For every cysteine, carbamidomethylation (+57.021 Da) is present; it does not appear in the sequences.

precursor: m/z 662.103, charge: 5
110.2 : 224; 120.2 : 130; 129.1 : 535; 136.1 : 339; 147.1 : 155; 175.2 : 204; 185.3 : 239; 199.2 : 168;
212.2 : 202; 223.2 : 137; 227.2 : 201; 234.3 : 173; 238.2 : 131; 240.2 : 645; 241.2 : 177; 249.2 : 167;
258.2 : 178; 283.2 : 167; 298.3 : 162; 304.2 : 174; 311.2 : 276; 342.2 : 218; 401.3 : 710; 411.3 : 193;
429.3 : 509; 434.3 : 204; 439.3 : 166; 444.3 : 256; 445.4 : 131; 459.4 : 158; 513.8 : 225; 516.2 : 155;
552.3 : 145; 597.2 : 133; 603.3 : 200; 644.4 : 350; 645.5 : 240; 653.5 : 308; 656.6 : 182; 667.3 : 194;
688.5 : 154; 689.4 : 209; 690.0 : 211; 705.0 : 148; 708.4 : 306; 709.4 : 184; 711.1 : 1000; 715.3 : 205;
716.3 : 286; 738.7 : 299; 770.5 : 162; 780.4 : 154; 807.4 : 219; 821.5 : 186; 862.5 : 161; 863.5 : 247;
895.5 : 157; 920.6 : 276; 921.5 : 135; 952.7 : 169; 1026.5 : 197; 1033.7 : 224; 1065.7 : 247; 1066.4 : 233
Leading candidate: EQVGDEHIGVIPEDSYYKDQSHLSM[+15.9949]EER, 0.90
Modified residues: oxidation on M25
Calculated monoisotopic mass: 3305.4783 Da
Bond coverage: 10 of 27
Peak identities:
175.2  y1
304.2  y2
667.3  y5
780.4  y6
459.4  y7^2
688.5  y11^2
597.2  y14^3
952.7  y15^2
1065.7  y17^2
711.1  y17^3
258.2  b2
240.2  b2-H2O
110.2  immonium H
136.1  immonium Y

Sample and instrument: Species: Salmonella phage SPN3US. Sample conditions: material: cells; medium: M9CA medium with glucose. For digestion, trypsin was used. Instrument of acquisition: Orbitrap Fusion Lumos. Expect fragment mass errors of up to 0.5 m/z.